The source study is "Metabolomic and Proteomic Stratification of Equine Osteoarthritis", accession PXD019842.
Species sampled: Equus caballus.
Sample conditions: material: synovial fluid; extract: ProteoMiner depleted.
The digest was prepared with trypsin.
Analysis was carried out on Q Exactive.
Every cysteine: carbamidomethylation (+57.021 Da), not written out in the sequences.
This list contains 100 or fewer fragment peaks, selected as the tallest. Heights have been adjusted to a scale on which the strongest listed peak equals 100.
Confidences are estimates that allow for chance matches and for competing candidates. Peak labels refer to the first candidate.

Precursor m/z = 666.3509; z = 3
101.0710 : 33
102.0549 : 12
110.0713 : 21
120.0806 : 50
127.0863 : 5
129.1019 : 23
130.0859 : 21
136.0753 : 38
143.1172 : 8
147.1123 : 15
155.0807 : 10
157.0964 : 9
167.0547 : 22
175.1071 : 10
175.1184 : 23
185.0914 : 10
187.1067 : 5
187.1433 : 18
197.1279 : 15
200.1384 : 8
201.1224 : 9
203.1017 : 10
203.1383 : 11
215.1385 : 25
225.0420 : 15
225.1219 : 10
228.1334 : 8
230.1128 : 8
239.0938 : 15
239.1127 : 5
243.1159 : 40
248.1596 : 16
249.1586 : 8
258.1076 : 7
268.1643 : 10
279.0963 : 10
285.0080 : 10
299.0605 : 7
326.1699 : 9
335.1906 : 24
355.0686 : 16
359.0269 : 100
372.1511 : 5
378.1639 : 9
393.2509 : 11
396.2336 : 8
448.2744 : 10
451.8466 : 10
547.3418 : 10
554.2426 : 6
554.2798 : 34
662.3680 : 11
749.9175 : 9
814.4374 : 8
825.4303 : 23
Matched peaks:
- 147.1123: y_1 +K
- 248.1596: y_2 +T
- 335.1906: y_3 +S
- 448.2744: y_4 +L
- 547.3418: y_5 +V
- 662.3680: y_6 +D
- 825.4303: y_7 +Y
- 203.1017: b_2 +TT
- 129.1019: y_1-18
- 130.0859: y_1-17
- 185.0914: b_2-18
- 175.1071: a_2
- 372.1511: int QEN
- 378.1639: int YDV
- 101.0710: Q immonium
- 102.0549: E immonium
- 136.0753: Y immonium
Shortlist:
1. TTQENISLATIYDVLSTK (0.90)
PTMs: none | Formula: C87H145N21O32 | Calculated mass: 1996.0365 Da | Share of listed intensity explained: 32% | Bonds covered: 8 of 17 | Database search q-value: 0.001 | Residues whose order the peaks leave open: Q3-I11